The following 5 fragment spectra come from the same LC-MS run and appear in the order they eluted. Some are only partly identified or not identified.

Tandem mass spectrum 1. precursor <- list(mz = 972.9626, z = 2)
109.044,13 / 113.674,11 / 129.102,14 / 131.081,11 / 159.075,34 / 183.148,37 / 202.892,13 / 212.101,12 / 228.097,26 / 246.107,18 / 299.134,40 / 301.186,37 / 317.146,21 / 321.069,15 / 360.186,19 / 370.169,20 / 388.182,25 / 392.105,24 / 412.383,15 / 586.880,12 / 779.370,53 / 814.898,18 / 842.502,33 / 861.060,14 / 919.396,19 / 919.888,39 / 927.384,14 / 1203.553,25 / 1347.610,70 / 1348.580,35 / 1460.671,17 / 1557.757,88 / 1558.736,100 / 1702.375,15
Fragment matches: 1203.553 is y11; 1347.610 is y13; 1460.671 is y14; 1557.757 is y15; 779.370 is y15 2+; 814.898 is y16 2+; 159.075 is b2; 246.107 is b3; 317.146 is b4; 388.182 is b5; 228.097 is b3-H2O; 299.134 is b4-H2O; 370.169 is b5-H2O; 131.081 is a2; 360.186 is a5
Rank 1: SASAAPIGSGEDEVQQTAAR [strong]
Formula: C78H129N25O33
Calculated mass: 1943.9185 Da
Intensity explained: 51%
Precursor neutral mass: 1943.911 Da

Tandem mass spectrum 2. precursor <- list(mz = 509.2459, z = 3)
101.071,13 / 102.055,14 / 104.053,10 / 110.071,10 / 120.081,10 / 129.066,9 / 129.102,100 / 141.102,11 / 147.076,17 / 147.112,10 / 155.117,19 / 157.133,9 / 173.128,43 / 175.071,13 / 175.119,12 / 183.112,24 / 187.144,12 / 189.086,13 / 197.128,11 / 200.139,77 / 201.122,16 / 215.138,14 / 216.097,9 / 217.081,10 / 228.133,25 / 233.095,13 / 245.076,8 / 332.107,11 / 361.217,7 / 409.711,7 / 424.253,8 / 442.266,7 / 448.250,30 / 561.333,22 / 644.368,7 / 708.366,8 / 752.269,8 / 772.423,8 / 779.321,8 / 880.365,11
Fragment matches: 175.119 is y1; 361.217 is y3; 448.250 is y4; 561.333 is y5; 708.366 is y6; 175.071 is b2; 644.368 is y6-CH4SO; 409.711 is y7-H2O 2+; 147.076 is a2; 101.071 is imm. Q; 102.055 is imm. E; 104.053 is imm. M
Rank 1: SSSQEAVQM[Oxidation]LSSVR with an M+1 precursor [weak] / SSSQEAVQ[Deamidated]M[Oxidation]LSSVR [very weak] / SSSQ[Deamidated]EAVQM[Oxidation]LSSVR [very weak]
The 1 Da shift has two readings: isotope or deamidation.
Precursor neutral mass: 1524.716 Da (M+1 peak)

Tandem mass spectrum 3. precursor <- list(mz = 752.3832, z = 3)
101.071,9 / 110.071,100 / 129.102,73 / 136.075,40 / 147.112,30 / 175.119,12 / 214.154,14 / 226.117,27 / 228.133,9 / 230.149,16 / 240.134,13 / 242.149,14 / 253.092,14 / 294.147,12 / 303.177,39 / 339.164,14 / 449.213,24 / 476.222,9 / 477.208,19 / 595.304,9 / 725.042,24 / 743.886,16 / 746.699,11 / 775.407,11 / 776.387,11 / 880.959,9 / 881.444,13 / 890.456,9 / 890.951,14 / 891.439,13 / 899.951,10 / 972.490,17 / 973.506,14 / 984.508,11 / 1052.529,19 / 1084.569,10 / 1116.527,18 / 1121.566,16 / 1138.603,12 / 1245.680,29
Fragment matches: 147.112 is y1; 294.147 is y2; 891.439 is y7; 1116.527 is y9; 880.959 is y15 2+; 242.149 is b2; 1138.603 is b10; 129.102 is y1-H2O; 230.149 is y2-CH4SO; 339.164 is b3-H2O; 476.222 is b4-H2O; 477.208 is b4-NH3; 984.508 is b9-NH3; 1121.566 is b10-NH3; 890.456 is b16-H2O 2+; 890.951 is b16-NH3 2+; 972.490 is b17-NH3 2+; 101.071 is a1; 214.154 is a2; 226.117 is PQ internal; 228.133 is QV internal; 253.092 is DH internal; 110.071 is imm. H; 136.075 is imm. Y
Rank 1: QLDHPLPTVHPQVTYAYM[Oxidation]K with an M+1 precursor [strong]
Formula: C103H156N26O29S
Calculated mass: 2253.1252 Da
Intensity explained: 66%
Precursor neutral mass: 2254.128 Da (M+1 peak)

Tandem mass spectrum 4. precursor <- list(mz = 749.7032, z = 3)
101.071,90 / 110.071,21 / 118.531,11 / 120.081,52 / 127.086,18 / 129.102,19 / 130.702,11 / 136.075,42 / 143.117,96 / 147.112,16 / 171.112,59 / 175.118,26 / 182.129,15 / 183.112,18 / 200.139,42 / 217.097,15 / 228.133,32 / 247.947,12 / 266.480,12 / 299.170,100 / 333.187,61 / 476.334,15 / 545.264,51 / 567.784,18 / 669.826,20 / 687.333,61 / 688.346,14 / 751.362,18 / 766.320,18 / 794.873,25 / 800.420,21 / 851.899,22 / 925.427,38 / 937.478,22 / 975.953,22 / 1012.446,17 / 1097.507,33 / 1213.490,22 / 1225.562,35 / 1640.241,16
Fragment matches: 175.118 is y1; 333.187 is y3; 545.264 is y5; 687.333 is y7; 800.420 is y8; 937.478 is y9; 1097.507 is y10; 1225.562 is y11; 669.826 is y12 2+; 751.362 is y13 2+; 794.873 is y14 2+; 851.899 is y15 2+; 925.427 is y16 2+; 171.112 is b2; 299.170 is b3; 143.117 is a2; 200.139 is VQ-CO internal; 228.133 is VQ internal; 101.071 is imm. Q; 110.071 is imm. H; 120.081 is imm. F; 136.075 is imm. Y
Rank 1: AVQVFNSYIQC[Carbamidomethyl]HLAAPDGTR [very strong]
Formula: C98H151N29O30S
Calculated mass: 2246.0902 Da
Intensity explained: 77%
Precursor neutral mass: 2246.088 Da

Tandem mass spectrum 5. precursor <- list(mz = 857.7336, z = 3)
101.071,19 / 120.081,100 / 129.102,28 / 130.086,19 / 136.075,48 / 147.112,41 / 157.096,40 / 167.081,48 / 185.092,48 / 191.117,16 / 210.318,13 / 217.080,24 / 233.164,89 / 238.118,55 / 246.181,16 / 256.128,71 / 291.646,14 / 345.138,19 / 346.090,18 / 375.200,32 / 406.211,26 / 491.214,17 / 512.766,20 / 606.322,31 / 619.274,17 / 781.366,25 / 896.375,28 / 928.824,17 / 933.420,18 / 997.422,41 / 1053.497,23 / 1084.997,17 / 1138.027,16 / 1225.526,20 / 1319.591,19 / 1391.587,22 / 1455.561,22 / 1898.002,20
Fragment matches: 147.112 is y1; 246.181 is y2; 406.211 is y3; 606.322 is y5; 1084.997 is y18 2+; 185.092 is b2; 256.128 is b3; 619.274 is b6; 129.102 is y1-H2O; 130.086 is y1-NH3; 167.081 is b2-H2O; 238.118 is b3-H2O; 157.096 is a2; 217.080 is TD internal; 345.138 is DTQ internal; 101.071 is imm. Q; 120.081 is imm. F; 136.075 is imm. Y
Rank 1: PSAFTDTQYLQDTM[Oxidation]NHVLSC[Carbamidomethyl]VK [strong]
Formula: C110H171N29O38S2
Calculated mass: 2570.1781 Da
Intensity explained: 58%
Precursor neutral mass: 2570.179 Da

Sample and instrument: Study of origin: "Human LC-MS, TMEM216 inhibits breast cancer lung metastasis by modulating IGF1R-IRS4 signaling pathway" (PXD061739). The sample comes from Homo sapiens. Recorded for this sample: strain: 293FT; material: cells; genotype: Flag-TMEM216 expression; treatment: Flag pull-down, bait TMEM216; extract: anti-Flag affinity eluate, SDS-PAGE gel band. The protein sample was treated with trypsin for digestion. Instrument: Q Exactive; fragmentation: HCD.